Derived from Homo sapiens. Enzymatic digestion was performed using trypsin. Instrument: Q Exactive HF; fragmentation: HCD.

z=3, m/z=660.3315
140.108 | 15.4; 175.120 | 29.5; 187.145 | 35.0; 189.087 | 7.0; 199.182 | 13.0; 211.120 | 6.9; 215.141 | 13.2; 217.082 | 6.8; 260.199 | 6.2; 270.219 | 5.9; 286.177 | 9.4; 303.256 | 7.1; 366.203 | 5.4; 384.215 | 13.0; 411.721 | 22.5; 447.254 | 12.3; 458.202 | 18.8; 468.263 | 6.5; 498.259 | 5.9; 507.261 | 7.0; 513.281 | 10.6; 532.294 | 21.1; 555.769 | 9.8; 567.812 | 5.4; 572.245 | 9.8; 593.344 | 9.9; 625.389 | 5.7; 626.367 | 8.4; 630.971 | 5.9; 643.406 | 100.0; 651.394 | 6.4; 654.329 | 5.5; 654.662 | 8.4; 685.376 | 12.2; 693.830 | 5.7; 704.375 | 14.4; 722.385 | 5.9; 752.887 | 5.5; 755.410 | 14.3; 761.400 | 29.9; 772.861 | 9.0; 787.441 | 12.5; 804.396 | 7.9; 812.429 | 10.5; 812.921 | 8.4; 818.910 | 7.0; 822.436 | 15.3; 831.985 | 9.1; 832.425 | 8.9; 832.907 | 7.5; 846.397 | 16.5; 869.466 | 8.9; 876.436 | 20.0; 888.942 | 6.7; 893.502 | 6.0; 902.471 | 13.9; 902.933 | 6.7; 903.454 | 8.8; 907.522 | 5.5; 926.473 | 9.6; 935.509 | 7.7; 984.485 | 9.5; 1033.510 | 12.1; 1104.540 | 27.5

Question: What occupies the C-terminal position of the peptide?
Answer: Arginine, R.

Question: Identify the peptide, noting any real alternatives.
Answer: ARDDNPGLRDFEASFIR
Match probability: 99%

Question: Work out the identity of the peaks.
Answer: y1+ at 175.120, y5+ at 593.344, y6+ at 722.385, y7+ at 869.466, y8+ at 984.485, y12++ at 704.375, y13++ at 761.400, y14++ at 818.910, y15++ at 876.436, b4+ at 458.202, b5+ at 572.245, b9++ at 498.259, b10++ at 555.769, b12++ at 693.830, b14++ at 772.861, b15++ at 846.397, b16++ at 902.933, y13-NH3++ at 752.887, b2-NH3+ at 211.120, parent-H2O+++ at 654.329, parent-NH3+++ at 654.662, LRDF internal at 532.294

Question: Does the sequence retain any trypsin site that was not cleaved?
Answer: 2, C-terminal to R2 and R9.

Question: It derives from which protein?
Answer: RNA 3'-terminal phosphate cyclase-like protein (RCL1, Q9Y2P8), residues 37 to 53.